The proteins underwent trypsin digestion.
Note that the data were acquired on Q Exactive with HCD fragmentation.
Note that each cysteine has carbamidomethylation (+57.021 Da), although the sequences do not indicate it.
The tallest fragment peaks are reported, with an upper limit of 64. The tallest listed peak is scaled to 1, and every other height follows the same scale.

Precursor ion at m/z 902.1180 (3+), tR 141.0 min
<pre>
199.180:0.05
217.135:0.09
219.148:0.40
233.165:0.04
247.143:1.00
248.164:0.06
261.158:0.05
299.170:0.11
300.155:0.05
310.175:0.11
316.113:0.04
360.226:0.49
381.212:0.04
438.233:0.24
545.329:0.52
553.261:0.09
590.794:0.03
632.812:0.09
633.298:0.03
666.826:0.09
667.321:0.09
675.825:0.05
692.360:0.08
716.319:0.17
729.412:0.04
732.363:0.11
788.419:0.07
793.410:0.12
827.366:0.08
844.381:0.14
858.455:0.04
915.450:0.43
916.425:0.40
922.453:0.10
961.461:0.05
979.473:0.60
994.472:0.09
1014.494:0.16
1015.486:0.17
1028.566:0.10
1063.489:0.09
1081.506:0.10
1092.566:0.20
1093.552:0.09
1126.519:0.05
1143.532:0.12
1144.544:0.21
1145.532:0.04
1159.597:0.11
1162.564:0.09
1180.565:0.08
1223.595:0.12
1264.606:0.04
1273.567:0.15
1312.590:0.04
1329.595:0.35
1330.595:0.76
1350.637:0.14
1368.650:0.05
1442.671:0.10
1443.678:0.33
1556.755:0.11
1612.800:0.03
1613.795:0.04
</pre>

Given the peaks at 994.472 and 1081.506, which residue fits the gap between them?
Between the peaks lies a gap of 87.034, matching serine (S), for which the residue mass is 87.032.

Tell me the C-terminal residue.
Lysine, written K.

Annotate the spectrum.
248.164	y2+ +TK
545.329	y5+ +PSI
692.360	y6+ +M[Oxidation]
793.410	y7+ +T
922.453	y8+ +E
979.473	y9+ +G
1092.566	y10+ +L
1223.595	y11+ +M
299.170	b3+ +GLQ
994.472	b9+
1081.506	b10+ +S
1180.565	b11+ +V
590.794	b11++
1368.650	b13+ +TS
1612.800	b15+ +LM
729.412	y7-CH4SO+
858.455	y8-CH4SO+
961.461	y9-H2O+
1028.566	y10-CH4SO+
1159.597	y11-CH4SO+
1145.532	y21-NH3++
381.212	b4-NH3+
1063.489	b10-H2O+
1162.564	b11-H2O+
1264.606	b12-NH3+
1350.637	b13-H2O+
675.825	b13-H2O++
732.363	b14-H2O++
300.155	int LGE
1613.795	b15+ isotope

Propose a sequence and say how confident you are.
{"GLQVVEHACSVTSLMLGETM[Oxidation]PSITK": 0.99}

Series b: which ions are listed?
b3, b9, b10, b11, b13 and b15.